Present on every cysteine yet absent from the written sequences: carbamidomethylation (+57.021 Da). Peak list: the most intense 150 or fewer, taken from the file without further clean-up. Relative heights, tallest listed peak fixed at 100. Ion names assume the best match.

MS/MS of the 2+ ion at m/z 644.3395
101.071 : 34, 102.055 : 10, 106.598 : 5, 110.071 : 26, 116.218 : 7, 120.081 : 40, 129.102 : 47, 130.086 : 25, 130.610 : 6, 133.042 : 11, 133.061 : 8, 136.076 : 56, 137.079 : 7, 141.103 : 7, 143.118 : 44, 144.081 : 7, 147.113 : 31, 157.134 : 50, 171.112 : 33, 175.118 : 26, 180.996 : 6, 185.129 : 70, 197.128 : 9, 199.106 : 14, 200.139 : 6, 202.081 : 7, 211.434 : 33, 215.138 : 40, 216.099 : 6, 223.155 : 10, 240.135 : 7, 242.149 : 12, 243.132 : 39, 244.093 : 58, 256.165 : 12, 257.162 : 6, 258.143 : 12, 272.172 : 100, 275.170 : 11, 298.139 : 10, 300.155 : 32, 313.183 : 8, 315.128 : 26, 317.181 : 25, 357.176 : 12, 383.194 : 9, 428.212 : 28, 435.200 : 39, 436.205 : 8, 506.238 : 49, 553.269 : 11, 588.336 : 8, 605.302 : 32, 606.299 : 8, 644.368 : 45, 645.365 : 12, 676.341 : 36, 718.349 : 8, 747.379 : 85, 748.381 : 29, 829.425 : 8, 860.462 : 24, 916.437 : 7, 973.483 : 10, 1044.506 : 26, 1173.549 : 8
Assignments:
y1 147.113
y2 275.170
y3 435.200
y4 506.238
y5 605.302
y6 676.341
y7 747.379
y8 860.462
b2 185.129
b3 300.155
b4 428.212
y1-18 129.102
y1-17 130.086
y2-18 257.162
y2-17 258.143
a2 157.134
internal AAV 242.149
internal IAA 256.165
internal ADQ 315.128
internal DQI 357.176
Q immonium 101.071
C(cam) immonium 133.042
y3 iso1 436.205
y7 iso1 748.381
Possible sequences:
1. LADQIAAVACQK (almost certain, 99%)
Modified residues: only the fixed ones | Calculated mass: 1286.6653 Da | Explained intensity: 47% | Bonds covered: 10 of 11 | Order not fixed by the main ion series: L1-A2

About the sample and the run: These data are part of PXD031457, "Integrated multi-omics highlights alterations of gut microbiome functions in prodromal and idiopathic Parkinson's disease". Fecal proteins reduced (DTT), alkylated (iodoacetamide), SP3 bead clean-up, trypsin digestion, two peptide elution fractions; nanoLC on Acclaim PepMap C18 coupled via TriVersa NanoMate to Q Exactive HF, full MS 350-1550 m/z at 120,000 resolution, label-free. Sample details: organism: human gut metagenome; material: feces. For digestion, trypsin was used. Measurements were performed with Q Exactive HF as the instrument.